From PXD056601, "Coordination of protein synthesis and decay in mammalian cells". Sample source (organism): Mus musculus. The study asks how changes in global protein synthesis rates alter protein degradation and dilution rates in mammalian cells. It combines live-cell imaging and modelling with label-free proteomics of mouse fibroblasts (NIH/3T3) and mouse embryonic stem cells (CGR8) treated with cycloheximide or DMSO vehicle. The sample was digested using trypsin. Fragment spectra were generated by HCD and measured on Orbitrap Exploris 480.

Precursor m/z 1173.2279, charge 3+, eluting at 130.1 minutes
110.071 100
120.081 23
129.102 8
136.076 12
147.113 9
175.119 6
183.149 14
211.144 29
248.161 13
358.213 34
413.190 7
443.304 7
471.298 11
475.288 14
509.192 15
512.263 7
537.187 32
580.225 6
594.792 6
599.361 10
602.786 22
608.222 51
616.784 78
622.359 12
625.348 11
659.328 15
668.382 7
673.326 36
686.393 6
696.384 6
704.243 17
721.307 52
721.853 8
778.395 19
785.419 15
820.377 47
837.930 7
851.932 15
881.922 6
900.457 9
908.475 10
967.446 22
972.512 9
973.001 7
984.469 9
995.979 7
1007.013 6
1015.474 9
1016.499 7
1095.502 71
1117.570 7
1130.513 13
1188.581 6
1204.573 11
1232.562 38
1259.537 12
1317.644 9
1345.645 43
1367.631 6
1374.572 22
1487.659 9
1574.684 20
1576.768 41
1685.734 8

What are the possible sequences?
[-17.0265]-QC[+57.0215]QHAIVFQHIPLFLQSIDEDDDYFNLTK [0.99]

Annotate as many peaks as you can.
immonium H	110.07
b10 2+	616.78
b9	1095.50
b6	721.31
b5	608.22
b7	820.38
b11	1345.65
b10	1232.56
b11 2+	673.33
int PLF	358.21
b4	537.19
int IP	211.14
immonium F	120.08
b8	967.45
y11	1374.57
y13	1574.68
b13 2+	778.40
b14 2+	851.93
a4	509.19
y6	785.42
int IP-CO	183.15
y4	475.29
y2	248.16
y10	1259.54
immonium Y	136.08
y5	622.36
int IPLF	471.30
a10	1204.57
b15 2+	908.48
y1	147.11
y12	1487.66
y8	1015.47
a11	1317.64
y1-H2O	129.10
b12 2+	721.85
int FQH	413.19
int VFQH	512.26
b17-H2O 2+	1007.01

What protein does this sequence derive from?
Serine/threonine-protein phosphatase CPPED1 (Cpped1, Q8BFS6), residues 196 to 224.